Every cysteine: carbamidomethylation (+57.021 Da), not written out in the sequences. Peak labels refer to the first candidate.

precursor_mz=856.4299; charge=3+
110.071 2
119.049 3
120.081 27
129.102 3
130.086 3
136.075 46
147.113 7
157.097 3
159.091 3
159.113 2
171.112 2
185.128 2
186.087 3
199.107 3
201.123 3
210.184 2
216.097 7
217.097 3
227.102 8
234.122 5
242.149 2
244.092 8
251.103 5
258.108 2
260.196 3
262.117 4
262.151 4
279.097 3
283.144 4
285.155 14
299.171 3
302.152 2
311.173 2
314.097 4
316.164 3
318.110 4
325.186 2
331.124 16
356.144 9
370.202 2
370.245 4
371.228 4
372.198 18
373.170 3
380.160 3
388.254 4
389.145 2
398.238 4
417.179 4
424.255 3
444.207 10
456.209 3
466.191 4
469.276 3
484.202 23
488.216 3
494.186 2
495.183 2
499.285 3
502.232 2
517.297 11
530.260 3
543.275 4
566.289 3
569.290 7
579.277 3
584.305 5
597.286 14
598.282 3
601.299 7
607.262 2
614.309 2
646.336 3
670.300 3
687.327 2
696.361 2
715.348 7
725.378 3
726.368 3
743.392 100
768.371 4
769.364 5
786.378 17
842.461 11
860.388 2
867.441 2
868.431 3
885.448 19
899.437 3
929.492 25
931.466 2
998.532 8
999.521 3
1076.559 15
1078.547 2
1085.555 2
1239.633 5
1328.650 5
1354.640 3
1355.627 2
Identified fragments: 147.113 is y1 | 260.196 is y2 | 388.254 is y3 | 517.297 is y4 | 646.336 is y5 | 743.392 is y6 | 372.198 is y6^2+ | 842.461 is y7 | 929.492 is y8 | 1076.559 is y9 | 1239.633 is y10 | 1354.640 is y11 | 157.097 is b2 | 285.155 is b3 | 398.238 is b4 | 469.276 is b5 | 584.305 is b6 | 715.348 is b7 | 786.378 is b8 | 885.448 is b9 | 998.532 is b10 | 1085.555 is b11 | 1328.650 is b13 | 130.086 is y1-NH3 | 370.245 is y3-H2O | 371.228 is y3-NH3 | 499.285 is y4-H2O | 725.378 is y6-H2O | 726.368 is y6-NH3 | 566.289 is b6-H2O | 768.371 is b8-H2O | 867.441 is b9-H2O | 868.431 is b9-NH3 | 129.102 is a2 | 171.112 is internal AV | 185.128 is internal LA | 186.087 is internal GQ | 199.107 is internal PE-CO | 201.123 is internal LS | 216.097 is internal SQ | 227.102 is internal PE | 242.149 is internal QL | 244.092 is internal QD | 251.103 is internal DY-CO | 258.108 is internal EQ | 279.097 is internal DY | 299.171 is internal GQL | 302.152 is internal MAV | 318.110 is internal ADM | 331.124 is internal SQD | 356.144 is internal PEE | 389.145 is internal ADMA | 417.179 is internal DMAV | 444.207 is internal LSQD | 484.202 is internal PEEQ | 494.186 is internal SQDY | 597.286 is internal PEEQI | 120.081 is immonium F | 136.075 is immonium Y
Sequences that fit:
1. VGQLADMAVLSQDYFSVPEEQIK (prob. 0.99)
Modified residues: none; Molecular formula: C114H179N27O38S; Calculated mass: 2566.2625 Da; Explained intensity: 81%; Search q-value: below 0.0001; Precursor neutral mass: 2566.268 Da; Residues the ladder does not order: V1-G2

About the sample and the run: Proteins were proteolysed with trypsin. Which instrument and fragmentation? Q Exactive and HCD.